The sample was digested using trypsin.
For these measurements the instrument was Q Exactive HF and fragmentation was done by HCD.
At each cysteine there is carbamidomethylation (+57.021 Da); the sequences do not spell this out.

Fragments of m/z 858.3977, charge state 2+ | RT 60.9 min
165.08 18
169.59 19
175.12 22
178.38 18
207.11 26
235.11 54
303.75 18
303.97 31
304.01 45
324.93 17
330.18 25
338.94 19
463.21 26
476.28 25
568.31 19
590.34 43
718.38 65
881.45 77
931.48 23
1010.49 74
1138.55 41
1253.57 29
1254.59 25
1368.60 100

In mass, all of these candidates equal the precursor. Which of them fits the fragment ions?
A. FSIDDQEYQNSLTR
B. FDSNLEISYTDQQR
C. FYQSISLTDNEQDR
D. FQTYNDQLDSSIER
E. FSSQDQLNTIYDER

A; FSIDDQEYQNSLTR. Matched b and y ions by option: 11 for A, 2 for B, 1 for C, 1 for D and 2 for E.

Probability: 0.99
Identified fragments: 175.12 y1 +R | 476.28 y4 +SLT | 590.34 y5 +N | 718.38 y6 +Q | 881.45 y7 +Y | 1010.49 y8 +E | 1138.55 y9 +Q | 1253.57 y10 +D | 1368.60 y11 +D | 235.11 b2 +FS | 463.21 b4 +ID | 330.18 b3-H2O | 207.11 a2